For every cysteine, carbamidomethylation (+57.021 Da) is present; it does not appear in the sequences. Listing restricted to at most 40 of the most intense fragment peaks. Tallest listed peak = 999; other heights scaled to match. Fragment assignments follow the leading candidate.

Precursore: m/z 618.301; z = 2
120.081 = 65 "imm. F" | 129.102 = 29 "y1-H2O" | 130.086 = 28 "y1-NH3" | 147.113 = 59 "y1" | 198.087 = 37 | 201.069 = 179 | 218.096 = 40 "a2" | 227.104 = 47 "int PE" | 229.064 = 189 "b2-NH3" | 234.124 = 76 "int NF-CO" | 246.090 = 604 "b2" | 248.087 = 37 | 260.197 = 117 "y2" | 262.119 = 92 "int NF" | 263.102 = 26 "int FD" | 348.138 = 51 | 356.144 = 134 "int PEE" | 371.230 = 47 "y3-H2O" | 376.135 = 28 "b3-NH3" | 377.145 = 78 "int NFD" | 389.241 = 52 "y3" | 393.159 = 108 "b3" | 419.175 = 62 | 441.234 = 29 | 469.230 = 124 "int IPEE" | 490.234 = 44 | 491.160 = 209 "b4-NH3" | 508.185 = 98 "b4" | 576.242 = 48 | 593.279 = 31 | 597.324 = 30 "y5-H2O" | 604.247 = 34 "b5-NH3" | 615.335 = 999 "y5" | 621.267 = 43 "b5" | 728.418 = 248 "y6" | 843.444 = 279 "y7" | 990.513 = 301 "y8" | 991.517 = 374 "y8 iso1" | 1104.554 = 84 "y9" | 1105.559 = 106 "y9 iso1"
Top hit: MNFDIPEEIK (very high)
Formula: C55H86N12O18S
Matched intensity: 90%
Backbone bonds with an ion: 8 of 9
From protein: Interferon beta (IFNB1, P01574)
Position in protein: 57-66
Taxon: Homo sapiens
Precursor neutral mass: 1234.587 Da
Order taken from the database: P6-E7

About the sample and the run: The sample derives from Homo sapiens. Proteins were digested with trypsin. Fragmentation technique: HCD.